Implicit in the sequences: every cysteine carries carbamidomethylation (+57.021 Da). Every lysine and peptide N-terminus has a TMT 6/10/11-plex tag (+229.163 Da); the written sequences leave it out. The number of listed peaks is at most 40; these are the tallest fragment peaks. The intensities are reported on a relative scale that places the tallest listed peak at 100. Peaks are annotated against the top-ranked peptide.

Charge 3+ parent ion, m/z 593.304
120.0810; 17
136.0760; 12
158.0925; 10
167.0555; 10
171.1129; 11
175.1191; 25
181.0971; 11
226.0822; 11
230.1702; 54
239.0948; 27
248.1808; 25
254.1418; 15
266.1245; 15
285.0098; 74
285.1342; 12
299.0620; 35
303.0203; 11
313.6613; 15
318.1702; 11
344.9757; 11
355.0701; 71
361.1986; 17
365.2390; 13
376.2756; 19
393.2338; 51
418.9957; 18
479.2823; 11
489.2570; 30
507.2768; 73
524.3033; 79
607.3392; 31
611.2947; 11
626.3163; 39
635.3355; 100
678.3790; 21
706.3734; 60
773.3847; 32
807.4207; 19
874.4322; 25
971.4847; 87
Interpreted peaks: 120.0810 [imm(F)], 136.0760 [imm(Y)], 158.0925 [y1-NH3], 175.1191 [y1], 230.1702 [intact tag], 266.1245 [HQ internal], 285.1342 [FH internal], 313.6613 [y4^2+], 361.1986 [y2], 365.2390 [a1], 393.2338 [b1], 479.2823 [a2], 489.2570 [y3], 507.2768 [b2], 607.3392 [a3], 611.2947 [PTFHQ internal], 626.3163 [y4], 635.3355 [b3], 678.3790 [a4], 706.3734 [b4], 773.3847 [y5], 807.4207 [b5], 874.4322 [y6], 971.4847 [y7]
Rank 1: YNQATPTFHQWR, confident
Bonds covered: 11 of 11; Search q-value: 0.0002; Species: Homo sapiens; Observed mass: 1776.890 Da; Residues whose order the peaks leave open: none

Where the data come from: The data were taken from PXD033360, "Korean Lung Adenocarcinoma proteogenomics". Species of origin: Homo sapiens. Experimental condition: material: lung tissue; clinical group: never-smoker lung adenocarcinoma without EGFR or ALK alteration; extract: tryptic peptides, high-pH reversed-phase fraction, global proteome; fraction: 24. Digestion: trypsin. These are HCD spectra acquired on Q Exactive.